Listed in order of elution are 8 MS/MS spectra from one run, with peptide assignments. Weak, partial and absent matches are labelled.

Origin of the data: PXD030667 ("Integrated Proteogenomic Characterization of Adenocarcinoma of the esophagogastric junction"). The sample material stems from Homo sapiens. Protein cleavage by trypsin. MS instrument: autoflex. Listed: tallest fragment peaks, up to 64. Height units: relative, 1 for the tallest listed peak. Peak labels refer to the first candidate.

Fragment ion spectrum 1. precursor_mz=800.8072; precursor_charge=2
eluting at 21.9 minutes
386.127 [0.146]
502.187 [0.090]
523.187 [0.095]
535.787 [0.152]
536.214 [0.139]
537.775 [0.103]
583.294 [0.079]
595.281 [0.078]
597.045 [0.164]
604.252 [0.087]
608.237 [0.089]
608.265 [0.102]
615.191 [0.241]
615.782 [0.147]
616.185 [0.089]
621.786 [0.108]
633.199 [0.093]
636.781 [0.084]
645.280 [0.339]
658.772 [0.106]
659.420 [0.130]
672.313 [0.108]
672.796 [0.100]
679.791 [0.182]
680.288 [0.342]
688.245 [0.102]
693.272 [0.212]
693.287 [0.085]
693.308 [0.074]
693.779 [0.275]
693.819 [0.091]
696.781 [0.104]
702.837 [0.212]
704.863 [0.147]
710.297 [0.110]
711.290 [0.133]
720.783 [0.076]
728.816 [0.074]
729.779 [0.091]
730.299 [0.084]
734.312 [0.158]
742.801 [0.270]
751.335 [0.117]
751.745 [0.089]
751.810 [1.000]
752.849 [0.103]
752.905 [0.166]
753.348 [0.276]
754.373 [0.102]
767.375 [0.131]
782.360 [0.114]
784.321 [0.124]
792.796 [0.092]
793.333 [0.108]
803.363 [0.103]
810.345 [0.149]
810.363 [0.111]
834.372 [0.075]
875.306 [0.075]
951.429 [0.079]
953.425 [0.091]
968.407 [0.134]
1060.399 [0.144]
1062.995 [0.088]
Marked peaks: y3 at 386.127; y4 at 523.187; y5-H2O at 604.252; b12 2+ at 608.237; b6-H2O at 615.191; b6 at 633.199; y12 2+ at 645.280; b13 2+ at 658.772; y13-H3PO4 2+ at 679.791; b14-H3PO4 2+ at 693.272; b8-H3PO4 at 693.287; b14-H3PO4 2+ iso1 at 693.779; precursor-H3PO4 2+ at 751.810; y7 at 810.345; y9 at 968.407; b11-H2O at 1060.399
Candidates: {"GSS[+79.9663]PSHSATSVHTS[+79.9663]V": "favoured", "GSS[+79.9663]PSHSATSVHT[+79.9663]SV": "outside chance", "GS[+79.9663]SPSHSATSVHTS[+79.9663]V": "outside chance"}
Too few site-determining ions to place the modification firmly.

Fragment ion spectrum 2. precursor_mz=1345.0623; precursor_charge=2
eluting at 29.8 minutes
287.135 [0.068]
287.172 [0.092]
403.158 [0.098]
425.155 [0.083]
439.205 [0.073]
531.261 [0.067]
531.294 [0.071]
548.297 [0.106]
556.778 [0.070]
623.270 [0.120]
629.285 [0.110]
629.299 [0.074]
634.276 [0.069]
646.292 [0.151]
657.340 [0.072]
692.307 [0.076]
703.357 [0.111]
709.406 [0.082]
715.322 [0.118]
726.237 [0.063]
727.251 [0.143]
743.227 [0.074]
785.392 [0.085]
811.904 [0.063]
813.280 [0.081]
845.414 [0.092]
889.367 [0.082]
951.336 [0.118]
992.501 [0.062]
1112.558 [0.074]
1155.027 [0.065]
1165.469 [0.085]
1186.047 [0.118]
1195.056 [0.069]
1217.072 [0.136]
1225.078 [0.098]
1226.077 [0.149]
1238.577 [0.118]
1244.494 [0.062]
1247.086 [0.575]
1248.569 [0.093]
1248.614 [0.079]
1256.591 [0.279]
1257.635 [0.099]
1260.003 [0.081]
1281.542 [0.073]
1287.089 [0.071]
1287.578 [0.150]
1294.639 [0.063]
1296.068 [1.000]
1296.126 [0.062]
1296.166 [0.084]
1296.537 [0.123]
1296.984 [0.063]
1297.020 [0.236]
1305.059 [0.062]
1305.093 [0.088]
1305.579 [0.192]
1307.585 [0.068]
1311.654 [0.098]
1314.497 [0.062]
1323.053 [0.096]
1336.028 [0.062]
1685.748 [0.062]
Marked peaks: b4 at 531.261; b5 at 646.292; y7 at 703.357; b6-H3PO4 at 715.322; y15 2+ at 811.904; b6 at 813.280; b10-H3PO4 at 1165.469; y12-NH3 at 1294.639; precursor-H3PO4 2+ at 1296.068; y12 at 1311.654; precursor-H2O 2+ at 1336.028
Candidates: {"TRSWDS[+79.9663]SS[+79.9663]PVDRPEPEAASPTTR": "uncertain", "TRSWDS[+79.9663]S[+79.9663]SPVDRPEPEAASPTTR": "outside chance", "TRSWDSS[+79.9663]S[+79.9663]PVDRPEPEAASPTTR": "outside chance"}
Too few site-determining ions to place the modification firmly.

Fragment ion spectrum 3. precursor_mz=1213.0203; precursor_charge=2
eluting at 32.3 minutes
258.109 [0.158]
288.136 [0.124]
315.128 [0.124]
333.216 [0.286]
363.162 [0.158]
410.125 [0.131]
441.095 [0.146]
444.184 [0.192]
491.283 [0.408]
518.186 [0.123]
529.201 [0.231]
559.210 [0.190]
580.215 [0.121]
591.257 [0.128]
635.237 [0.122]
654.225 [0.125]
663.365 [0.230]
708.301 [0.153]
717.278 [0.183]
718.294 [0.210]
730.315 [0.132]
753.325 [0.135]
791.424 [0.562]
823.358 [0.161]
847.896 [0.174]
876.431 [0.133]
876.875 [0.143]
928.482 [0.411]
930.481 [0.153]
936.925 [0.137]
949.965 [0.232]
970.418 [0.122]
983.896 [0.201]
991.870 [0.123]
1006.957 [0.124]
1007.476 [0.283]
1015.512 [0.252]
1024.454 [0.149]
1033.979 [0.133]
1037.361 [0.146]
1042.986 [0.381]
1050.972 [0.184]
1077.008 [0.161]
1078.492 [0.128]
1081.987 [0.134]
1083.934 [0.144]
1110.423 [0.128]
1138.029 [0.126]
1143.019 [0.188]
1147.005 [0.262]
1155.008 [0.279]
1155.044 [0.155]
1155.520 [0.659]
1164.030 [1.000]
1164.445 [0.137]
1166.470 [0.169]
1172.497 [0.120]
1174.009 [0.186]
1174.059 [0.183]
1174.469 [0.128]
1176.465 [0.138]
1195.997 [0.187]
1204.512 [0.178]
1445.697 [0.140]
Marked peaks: b4-H3PO4 at 315.128; y3 at 333.216; TFN internal at 363.162; y5 at 491.283; y7 at 663.365; y8 at 791.424; y9 at 928.482; y19 2+ at 1006.957; y10 at 1015.512; y20-NH3 2+ at 1033.979; y21-H2O 2+ at 1077.008; precursor-H3PO4 2+ at 1164.030; precursor-NH3 2+ at 1204.512; y14 at 1445.697
Candidates: {"S[+79.9663]SSADFGTFNTSQSHQTASAVSK": "favoured", "SSS[+79.9663]ADFGTFNTSQSHQTASAVSK": "outside chance", "SS[+79.9663]SADFGTFNTSQSHQTASAVSK": "outside chance"}
Too few site-determining ions to place the modification firmly.

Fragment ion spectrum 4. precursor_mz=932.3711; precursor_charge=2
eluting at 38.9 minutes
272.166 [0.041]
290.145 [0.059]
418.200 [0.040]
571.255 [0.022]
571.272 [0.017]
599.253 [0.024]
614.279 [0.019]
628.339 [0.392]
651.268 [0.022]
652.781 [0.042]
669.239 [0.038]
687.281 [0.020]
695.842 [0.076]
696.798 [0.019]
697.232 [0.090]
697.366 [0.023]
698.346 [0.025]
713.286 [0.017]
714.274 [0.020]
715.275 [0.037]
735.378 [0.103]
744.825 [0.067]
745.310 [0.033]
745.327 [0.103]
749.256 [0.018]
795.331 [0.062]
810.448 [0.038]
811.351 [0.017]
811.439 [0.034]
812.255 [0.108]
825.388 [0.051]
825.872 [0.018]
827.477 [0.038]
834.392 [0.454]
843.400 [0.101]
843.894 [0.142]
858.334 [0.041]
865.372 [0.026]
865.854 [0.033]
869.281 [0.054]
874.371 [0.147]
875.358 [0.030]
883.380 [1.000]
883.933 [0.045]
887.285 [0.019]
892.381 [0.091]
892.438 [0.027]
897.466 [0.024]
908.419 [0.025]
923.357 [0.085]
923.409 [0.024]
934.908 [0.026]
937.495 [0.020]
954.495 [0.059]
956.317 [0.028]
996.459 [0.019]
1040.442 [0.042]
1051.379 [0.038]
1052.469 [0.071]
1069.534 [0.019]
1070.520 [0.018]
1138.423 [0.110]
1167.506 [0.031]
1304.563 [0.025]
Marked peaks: y2 at 290.145; y3 at 418.200; b6-H3PO4 at 599.253; y5 at 628.339; y11 2+ at 652.781; a6 at 669.239; y13-H3PO4 2+ at 695.842; b6 at 697.232; y6-H3PO4 at 697.366; b7-H3PO4 at 714.274; y13 2+ at 744.825; y13 2+ iso1 at 745.327; y6 at 795.331; y7-H3PO4 at 810.448; b7 at 812.255; b9-H3PO4 at 858.334; b8 at 869.281; precursor-H3PO4 2+ at 883.380; y8-H3PO4 at 897.466; y7 at 908.419; precursor-H2O 2+ at 923.357; y9-H3PO4 at 954.495; b9 at 956.317; b10-H2O at 1051.379; y9 at 1052.469; y10-H3PO4 at 1069.534; b11-H3PO4 at 1138.423; y10 at 1167.506; y11 at 1304.563
Candidates: {"[-17.0265]-QPS[+79.9663]PSHDGSLS[+79.9663]PLQDR": "secure"}

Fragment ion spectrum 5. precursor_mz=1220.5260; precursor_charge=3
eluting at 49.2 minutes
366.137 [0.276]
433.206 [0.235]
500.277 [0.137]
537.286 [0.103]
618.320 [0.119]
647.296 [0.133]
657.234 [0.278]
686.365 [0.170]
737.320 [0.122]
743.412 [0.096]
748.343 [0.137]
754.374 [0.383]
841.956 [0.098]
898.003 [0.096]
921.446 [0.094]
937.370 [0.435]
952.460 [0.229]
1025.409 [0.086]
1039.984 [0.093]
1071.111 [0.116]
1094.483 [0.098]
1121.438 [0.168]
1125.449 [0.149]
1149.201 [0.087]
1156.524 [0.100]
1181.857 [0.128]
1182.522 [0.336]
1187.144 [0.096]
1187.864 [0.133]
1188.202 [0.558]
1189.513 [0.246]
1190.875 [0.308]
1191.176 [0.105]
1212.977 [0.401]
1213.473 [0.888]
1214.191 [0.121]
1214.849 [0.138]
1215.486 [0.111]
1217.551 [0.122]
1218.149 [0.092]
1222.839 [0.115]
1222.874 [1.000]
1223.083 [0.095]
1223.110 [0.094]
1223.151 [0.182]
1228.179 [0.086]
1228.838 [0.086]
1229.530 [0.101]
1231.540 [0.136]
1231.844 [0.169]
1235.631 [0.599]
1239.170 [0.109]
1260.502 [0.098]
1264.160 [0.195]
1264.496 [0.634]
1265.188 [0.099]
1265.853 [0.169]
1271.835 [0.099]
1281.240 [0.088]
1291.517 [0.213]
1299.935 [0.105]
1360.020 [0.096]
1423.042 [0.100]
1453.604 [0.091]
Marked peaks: y3 at 433.206; b13 2+ at 618.320; y5 at 647.296; y6 at 748.343; b8 at 754.374; y16 2+ at 937.370; b24-NH3 2+ at 1156.524; precursor-H3PO4 3+ at 1187.864; y21 2+ at 1212.977; y21 2+ iso1 at 1213.473; precursor-NH3 3+ at 1214.849; b13 at 1235.631; y26 2+ at 1453.604
Candidates: {"EAKPGAAEPEVGVPSSLS[+79.9663]PSSPSSS[+79.9663]WTETDVEER": "outside chance", "EAKPGAAEPEVGVPSSLS[+79.9663]PSSPSSSWT[+79.9663]ETDVEER": "outside chance", "EAKPGAAEPEVGVPSS[+79.9663]LSPSSPSSS[+79.9663]WTETDVEER": "outside chance"}
Too few site-determining ions to place the modification firmly.

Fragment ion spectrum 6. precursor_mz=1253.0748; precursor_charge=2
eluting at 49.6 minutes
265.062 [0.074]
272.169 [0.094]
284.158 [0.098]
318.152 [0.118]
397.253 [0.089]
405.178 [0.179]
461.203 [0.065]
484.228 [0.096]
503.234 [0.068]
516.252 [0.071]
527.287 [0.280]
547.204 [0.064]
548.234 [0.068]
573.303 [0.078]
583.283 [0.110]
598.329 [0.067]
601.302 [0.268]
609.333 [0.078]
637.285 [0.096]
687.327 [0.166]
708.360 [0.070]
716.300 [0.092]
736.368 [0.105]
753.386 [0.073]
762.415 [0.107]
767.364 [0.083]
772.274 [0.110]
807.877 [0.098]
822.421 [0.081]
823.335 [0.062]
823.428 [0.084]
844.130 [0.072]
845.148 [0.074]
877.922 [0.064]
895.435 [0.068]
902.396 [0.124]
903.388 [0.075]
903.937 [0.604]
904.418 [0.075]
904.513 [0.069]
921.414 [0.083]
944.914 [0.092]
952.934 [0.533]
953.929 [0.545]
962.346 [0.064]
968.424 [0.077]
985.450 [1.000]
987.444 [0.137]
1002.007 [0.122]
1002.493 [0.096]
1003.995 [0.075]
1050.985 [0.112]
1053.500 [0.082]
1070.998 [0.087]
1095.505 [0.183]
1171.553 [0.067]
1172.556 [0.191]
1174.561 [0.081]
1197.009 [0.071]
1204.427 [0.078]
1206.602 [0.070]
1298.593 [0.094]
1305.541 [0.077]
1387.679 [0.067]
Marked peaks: y2 at 272.169; b3 at 318.152; b4 at 405.178; b5-H2O at 484.228; y5 at 527.287; a6 at 573.303; b6-H2O at 583.283; b6 at 601.302; y6 at 687.327; b8-H3PO4 at 767.364; y18-H3PO4 2+ at 903.937; y17 2+ at 904.418; y18 2+ at 952.934; y9-NH3 at 968.424; y9 at 985.450; y20-H3PO4 2+ at 1002.007; y20 2+ at 1050.985; y11 at 1171.553
Candidates: {"SMVSPVPS[+79.9663]PTGTISVPNSC[+57.0215]PASPR": "uncertain", "SMVSPVPSPTGT[+79.9663]ISVPNSC[+57.0215]PASPR": "outside chance", "SMVSPVPSPT[+79.9663]GTISVPNSC[+57.0215]PASPR": "outside chance"}
Too few site-determining ions to place the modification firmly.

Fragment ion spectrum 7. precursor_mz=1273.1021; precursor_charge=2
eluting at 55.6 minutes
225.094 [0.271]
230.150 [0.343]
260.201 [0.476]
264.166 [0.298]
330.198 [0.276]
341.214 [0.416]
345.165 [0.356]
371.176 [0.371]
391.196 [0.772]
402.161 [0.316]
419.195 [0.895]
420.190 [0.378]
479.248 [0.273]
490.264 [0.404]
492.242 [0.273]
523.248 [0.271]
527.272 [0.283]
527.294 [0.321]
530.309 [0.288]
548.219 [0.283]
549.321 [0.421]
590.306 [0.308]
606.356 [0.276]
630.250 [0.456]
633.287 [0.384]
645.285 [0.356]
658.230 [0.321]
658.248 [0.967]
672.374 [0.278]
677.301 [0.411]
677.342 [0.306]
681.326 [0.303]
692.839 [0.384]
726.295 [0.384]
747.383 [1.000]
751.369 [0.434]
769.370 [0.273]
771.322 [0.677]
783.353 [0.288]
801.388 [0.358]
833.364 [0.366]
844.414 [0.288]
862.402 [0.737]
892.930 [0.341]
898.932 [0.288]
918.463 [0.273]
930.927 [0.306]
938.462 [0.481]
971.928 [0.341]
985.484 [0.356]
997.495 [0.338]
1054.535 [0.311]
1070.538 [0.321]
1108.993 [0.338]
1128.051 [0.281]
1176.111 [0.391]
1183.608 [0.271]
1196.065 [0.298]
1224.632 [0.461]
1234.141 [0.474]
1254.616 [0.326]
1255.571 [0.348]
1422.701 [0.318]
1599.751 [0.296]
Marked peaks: a4 at 391.196; b4 at 419.195; b6 at 633.287; y7 at 747.383; b8-CH4SO at 769.370; b8 at 833.364; y8-H2O at 844.414; y8 at 862.402; y11 at 1255.571; y14 at 1599.751
Candidates: {"M[+15.9949]TGLVDEAIDTKS[+79.9663]LLDASEEAIK": "probable", "M[+15.9949]TGLVDEAIDT[+79.9663]KSLLDASEEAIK": "outside chance"}
Too few site-determining ions to place the modification firmly.

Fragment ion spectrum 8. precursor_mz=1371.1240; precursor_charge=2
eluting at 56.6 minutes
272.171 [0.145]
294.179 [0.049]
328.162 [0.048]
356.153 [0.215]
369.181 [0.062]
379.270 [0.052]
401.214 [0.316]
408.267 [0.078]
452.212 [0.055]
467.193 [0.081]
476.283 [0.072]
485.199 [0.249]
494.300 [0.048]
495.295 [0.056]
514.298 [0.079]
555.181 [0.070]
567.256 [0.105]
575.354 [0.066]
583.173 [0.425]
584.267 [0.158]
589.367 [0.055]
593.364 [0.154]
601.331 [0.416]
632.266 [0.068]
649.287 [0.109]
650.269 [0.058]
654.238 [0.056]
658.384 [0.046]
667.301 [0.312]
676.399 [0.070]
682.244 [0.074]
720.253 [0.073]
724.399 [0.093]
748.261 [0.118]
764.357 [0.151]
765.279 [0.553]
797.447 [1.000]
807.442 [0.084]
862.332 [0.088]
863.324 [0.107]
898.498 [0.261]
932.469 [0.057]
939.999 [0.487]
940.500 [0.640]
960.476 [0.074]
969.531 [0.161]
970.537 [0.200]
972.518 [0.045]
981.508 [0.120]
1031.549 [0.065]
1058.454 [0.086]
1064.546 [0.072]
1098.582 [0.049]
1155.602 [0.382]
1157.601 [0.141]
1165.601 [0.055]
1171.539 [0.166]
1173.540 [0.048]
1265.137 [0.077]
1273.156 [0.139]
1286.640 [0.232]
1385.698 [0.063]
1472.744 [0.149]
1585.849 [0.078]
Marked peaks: y2 at 272.171; PPV internal at 294.179; b4-H3PO4 at 356.153; y3 at 401.214; b5-H3PO4 at 485.199; PPVLS internal at 494.300; y4 at 514.298; a5 at 555.181; b5 at 583.173; b6-H3PO4 at 584.267; PPVLSV internal at 593.364; y5 at 601.331; b6 at 682.244; b7-H3PO4 at 765.279; y7 at 797.447; b8-H3PO4 at 862.332; y8 at 898.498; y18 2+ at 939.999; y18 2+ iso1 at 940.500; y9 at 969.531; y19-H3PO4 2+ at 981.508; b10-H3PO4 at 1058.454; y10 at 1098.582; y11 at 1155.602; b11-H3PO4 at 1171.539; y12 at 1286.640; y13 at 1385.698; y14 at 1472.744
Candidates: {"T[+79.9663]NSAEVT[+79.9663]PPVLSVMGEATPVSIEPR": "favoured", "TNS[+79.9663]AEVT[+79.9663]PPVLSVMGEATPVSIEPR": "outside chance"}
Too few site-determining ions to place the modification firmly.